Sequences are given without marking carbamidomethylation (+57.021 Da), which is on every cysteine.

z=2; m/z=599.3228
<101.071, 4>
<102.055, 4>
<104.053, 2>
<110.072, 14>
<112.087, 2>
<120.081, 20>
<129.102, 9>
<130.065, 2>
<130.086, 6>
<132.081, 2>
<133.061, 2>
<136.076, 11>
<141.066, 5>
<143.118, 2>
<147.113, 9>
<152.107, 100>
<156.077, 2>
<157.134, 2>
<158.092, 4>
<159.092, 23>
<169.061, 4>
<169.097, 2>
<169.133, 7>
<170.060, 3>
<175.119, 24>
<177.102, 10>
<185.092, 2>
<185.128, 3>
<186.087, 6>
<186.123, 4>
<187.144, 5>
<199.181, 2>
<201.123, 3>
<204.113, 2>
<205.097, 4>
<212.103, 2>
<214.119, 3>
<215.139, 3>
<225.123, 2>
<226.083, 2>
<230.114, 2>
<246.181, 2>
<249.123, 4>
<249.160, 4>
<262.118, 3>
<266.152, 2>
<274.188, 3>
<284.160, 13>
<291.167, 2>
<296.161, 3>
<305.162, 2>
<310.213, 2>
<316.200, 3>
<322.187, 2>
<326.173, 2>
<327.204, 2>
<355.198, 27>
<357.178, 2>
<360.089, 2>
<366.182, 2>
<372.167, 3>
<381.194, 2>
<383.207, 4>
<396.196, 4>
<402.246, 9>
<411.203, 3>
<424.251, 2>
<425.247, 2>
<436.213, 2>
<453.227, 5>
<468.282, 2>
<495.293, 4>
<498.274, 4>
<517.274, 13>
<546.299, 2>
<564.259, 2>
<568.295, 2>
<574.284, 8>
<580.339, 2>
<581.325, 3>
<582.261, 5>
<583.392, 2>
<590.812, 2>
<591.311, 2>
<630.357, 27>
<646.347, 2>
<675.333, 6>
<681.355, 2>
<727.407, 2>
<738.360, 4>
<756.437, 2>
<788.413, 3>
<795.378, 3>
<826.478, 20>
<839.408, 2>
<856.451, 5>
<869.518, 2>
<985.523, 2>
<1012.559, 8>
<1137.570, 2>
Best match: ANWK[Crotonyl]IDQVR - 99%
Backbone bonds with an ion: 7 of 8; From protein: Adenylate cyclase (cyaA, Q8XAP1); Position in protein: 372-380; Residues the ladder does not order: A1-N2
Peak labels:
175.119 → y1 +R
274.188 → y2 +V
402.246 → y3 +Q
517.274 → y4 +D
630.357 → y5 +I
826.478 → y6 +K[Crotonyl]
1012.559 → y7 +W
186.087 → b2 +AN
372.167 → b3 +W
498.274 → y7-NH3²⁺
169.061 → b2-NH3
158.092 → a2
590.812 → precursor-NH3²⁺
357.178 → int. IDQ
101.071 → Imm-Q
112.087 → Imm-R-NH3
159.092 → Imm-W
591.311 → precursor-NH3²⁺+i
Looks chimeric with: GFGFITPADGSK/2 at m/z 598.80, with y1 147.113, b2 205.097, b3 262.118, y3 291.167, y6 574.284, y7 675.333, y8 788.413

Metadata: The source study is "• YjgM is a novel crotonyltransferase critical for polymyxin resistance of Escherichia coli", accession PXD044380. Taxonomy: Escherichia coli. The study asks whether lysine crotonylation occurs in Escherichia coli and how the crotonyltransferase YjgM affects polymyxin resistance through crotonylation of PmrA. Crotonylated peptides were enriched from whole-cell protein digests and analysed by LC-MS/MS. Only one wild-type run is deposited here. Experimental condition: material: whole-cell protein; genotype: wild type; extract: crotonyl-lysine peptide enrichment. Proteins were cut into peptides with trypsin. The instrument in this experiment was Q Exactive; ions were fragmented by HCD.